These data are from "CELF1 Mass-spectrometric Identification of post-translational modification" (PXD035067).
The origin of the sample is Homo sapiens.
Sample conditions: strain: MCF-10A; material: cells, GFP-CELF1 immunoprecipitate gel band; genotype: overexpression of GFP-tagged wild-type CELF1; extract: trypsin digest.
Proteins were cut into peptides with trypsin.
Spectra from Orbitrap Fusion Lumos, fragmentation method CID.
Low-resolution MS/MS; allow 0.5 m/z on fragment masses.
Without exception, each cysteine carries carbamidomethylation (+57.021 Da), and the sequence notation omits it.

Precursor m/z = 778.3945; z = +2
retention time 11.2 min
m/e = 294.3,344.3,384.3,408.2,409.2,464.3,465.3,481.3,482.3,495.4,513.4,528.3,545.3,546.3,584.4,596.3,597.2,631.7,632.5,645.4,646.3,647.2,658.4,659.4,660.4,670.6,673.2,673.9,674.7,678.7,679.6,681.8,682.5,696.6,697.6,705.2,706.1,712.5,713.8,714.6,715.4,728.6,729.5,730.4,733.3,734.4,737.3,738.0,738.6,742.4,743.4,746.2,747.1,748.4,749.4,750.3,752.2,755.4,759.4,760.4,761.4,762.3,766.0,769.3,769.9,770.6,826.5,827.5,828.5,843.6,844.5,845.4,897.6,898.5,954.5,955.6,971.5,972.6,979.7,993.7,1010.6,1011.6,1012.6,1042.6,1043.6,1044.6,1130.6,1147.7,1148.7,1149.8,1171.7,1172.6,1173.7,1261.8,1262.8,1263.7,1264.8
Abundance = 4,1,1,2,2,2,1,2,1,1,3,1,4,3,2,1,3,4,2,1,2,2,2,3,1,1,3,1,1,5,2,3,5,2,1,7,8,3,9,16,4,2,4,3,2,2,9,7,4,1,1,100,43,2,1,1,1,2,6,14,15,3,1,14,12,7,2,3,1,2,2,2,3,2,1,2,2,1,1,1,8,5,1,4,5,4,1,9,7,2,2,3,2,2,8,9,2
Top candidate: KAALEAQNALHN(+0.98)M(+15.99)K
ID confidence: 60%
Close rivals: KAALEAQN(+0.98)ALHNM(+15.99)K 20%; KAALEAQ(+0.98)NALHNM(+15.99)K 15%
The fragments leave the site open.
Protein: CUGBP Elav-like family member 1 (CELF1, Q92879) | Species: Homo sapiens | Precursor neutral mass: 1554.774 Da
What each peak is for the leading candidate: 294.3 is y2+ | 513.4 is b5+ | 584.4 is b6+ | 659.4 is y5+ | 660.4 is y5+ M+1 | 714.6 is y13++ | 769.3 is precursor-H2O++ | 827.5 is y7-NH3+ | 828.5 is y7-NH3+ M+1 | 897.6 is b9+ | 898.5 is b9+ M+1 | 1010.6 is b10+ | 1011.6 is b10+ M+1 | 1043.6 is y9+ | 1044.6 is y9+ M+1 | 1147.7 is b11+ | 1148.7 is b11+ M+1 | 1172.6 is y10+ | 1173.7 is y10+ M+1 | 1262.8 is b12+